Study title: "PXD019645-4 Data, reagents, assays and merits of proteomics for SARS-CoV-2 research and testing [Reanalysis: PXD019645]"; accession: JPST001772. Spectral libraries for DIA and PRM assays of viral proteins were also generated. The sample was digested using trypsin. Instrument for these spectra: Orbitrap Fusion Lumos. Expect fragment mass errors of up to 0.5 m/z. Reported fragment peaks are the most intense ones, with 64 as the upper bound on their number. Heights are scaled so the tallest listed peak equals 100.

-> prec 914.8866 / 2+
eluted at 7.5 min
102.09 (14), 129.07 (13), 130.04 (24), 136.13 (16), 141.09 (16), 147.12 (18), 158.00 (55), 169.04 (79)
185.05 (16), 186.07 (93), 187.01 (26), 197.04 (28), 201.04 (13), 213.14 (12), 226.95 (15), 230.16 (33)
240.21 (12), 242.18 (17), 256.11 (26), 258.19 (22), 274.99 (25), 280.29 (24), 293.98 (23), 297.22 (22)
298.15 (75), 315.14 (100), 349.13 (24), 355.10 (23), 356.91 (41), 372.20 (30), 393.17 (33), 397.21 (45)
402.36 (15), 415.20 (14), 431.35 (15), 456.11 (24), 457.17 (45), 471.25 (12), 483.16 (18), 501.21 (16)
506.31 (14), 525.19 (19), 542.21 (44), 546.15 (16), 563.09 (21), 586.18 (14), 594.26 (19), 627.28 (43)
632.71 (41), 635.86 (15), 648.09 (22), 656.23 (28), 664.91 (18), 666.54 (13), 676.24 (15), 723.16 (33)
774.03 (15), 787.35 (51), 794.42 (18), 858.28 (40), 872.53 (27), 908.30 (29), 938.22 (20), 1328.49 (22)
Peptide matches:
1) NAEGEPVC[Carbamidomethyl]NAC[Carbamidomethyl]GLYM[Oxidation]K [firm]
Mods: carbamidomethylation on C8, carbamidomethylation on C11 and oxidation on M15; Molecular formula: C74H117N21O27S3; Error: -0.2 ppm; Matched intensity: 44%; Backbone bonds with an ion: 9 of 15; Neutral mass: 1827.759 Da; Stretches of unproven order: N1-A2, P6-N9, G12-L13, Y14-M15
Fragment matches: 129.07 = y1-H2O, 130.04 = y1-NH3, 136.13 = immonium Y, 147.12 = y1, 158.00 = a2, 169.04 = b2-NH3, 186.07 = b2, 298.15 = b3-NH3, 315.14 = b3, 355.10 = b4-NH3, 372.20 = b4, 457.17 = y3, 483.16 = b5-H2O, 501.21 = b5, 627.28 = y5, 664.91 = y11 2+, 787.35 = y6, 858.28 = y7, 1328.49 = y11